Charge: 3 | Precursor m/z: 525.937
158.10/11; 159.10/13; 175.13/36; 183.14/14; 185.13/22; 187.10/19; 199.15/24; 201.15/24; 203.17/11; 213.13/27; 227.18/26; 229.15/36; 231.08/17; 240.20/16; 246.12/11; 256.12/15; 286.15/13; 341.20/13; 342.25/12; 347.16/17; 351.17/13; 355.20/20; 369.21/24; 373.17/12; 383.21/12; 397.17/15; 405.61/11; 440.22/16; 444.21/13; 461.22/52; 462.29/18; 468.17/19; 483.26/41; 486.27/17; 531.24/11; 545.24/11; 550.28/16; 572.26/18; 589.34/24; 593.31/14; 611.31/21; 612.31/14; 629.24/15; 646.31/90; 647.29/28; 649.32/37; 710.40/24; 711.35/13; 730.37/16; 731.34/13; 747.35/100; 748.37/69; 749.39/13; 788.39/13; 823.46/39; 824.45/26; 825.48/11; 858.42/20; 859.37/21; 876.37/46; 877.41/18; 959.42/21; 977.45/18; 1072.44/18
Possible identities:
  LDASVLTETGQNTAR	99%
Formula: C64H110N20O26 | Intensity explained: 47% | Protein's organism: Trichodesmium erythraeum | Residues the ladder does not order: L1-D2, A3-V5
Peak identities: 158.10 is y1-NH3; 175.13 is y1; 201.15 is a2; 229.15 is b2; 231.08 is y4++; 246.12 is y2; 347.16 is y3; 351.17 is b7++; 369.21 is b4-H2O; 444.21 is y4-NH3; 461.22 is y4; 462.29 is y4 isotope; 486.27 is b5; 572.26 is y5-NH3; 589.34 is y5; 629.24 is y6-NH3; 646.31 is y6; 647.29 is y6 isotope; 730.37 is y7-NH3; 747.35 is y7; 859.37 is y8-NH3; 876.37 is y8; 877.41 is y8 isotope; 977.45 is y9

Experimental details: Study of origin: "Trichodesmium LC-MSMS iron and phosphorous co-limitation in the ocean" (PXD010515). The sample was taken from Trichodesmium erythraeum IMS101. Conditions of this sample: strain: IMS101. Peptides were generated by digestion with trypsin. The instrument used was Orbitrap Fusion. Fragments were measured at unit resolution, so match them within 0.5 m/z.